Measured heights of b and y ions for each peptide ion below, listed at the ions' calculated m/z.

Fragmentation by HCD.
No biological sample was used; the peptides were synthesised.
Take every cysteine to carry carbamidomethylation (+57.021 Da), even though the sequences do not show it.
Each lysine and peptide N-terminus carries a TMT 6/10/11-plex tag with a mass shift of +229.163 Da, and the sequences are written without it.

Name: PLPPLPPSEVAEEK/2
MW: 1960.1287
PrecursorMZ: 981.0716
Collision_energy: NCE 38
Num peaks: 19
327.22 7 b1
376.28 17 y1
440.31 100 b2
505.32 11 y2
537.36 7 b3
559.30 2 y8++
607.83 20 y9++
634.36 6 y3
705.40 10 y4
747.50 16 b5
761.42 16 y12++
804.47 6 y5
933.51 2 y6
1020.54 3 y7
1117.59 7 y8
1214.65 35 y9
1327.73 3 y10
1424.78 5 y11
1521.84 14 y12

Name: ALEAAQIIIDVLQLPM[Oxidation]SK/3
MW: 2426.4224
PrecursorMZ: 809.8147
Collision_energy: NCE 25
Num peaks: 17
354.20 26 y4++
376.28 28 y1
410.74 5 y5++
463.31 5 y2
531.31 3 y7++
707.40 100 y4
813.47 10 b6
820.48 18 y5
907.54 3 y14++
926.55 15 b7
948.54 15 y6
1039.63 8 b8
1061.62 8 y7
1152.72 3 b9
1267.75 5 b10
1479.90 3 b12
1607.96 3 b13

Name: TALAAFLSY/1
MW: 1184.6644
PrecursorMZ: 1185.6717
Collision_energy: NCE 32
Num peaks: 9
269.11 1 y2
331.22 11 b1
402.26 31 b2
515.34 53 b3
586.38 78 b4
657.41 100 b5
804.48 87 b6
917.57 43 b7
1004.60 18 b8

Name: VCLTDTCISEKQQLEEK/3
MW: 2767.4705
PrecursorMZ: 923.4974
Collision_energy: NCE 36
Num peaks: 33
329.24 66 b1
376.28 100 y1
489.27 41 b2
505.32 39 y2
602.35 19 b3
634.36 29 y3
680.91 50 y7++
703.40 21 b4
745.43 17 y8++
747.45 33 y4
788.95 27 y9++
818.43 63 b5
845.49 14 y10++
875.50 24 y5
883.47 27 b11++
919.48 16 b6
925.51 19 y11++
947.49 27 b12++
976.03 49 y12++
1003.56 29 y6
1011.52 36 b13++
1033.55 24 y13++
1068.07 31 b14++
1079.51 20 b7
1084.07 30 y14++
1132.59 29 b15++
1192.59 14 b8
1197.11 17 b16++
1220.63 60 y16++
1279.62 11 b9
1360.82 11 y7
1408.66 21 b10
1576.89 13 y9

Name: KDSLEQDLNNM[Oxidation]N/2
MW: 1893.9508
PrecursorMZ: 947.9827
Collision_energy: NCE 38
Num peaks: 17
133.06 2 y1
280.10 12 y2
394.14 4 y3
580.34 13 b6++
587.43 10 b1
637.85 100 b7++
694.40 15 b8++
702.46 21 b2
751.42 19 b9++
789.49 6 b3
808.44 9 b10++
902.57 5 b4
1031.61 10 b5
1159.67 5 b6
1274.70 18 b7
1387.78 2 b8
1501.83 2 b9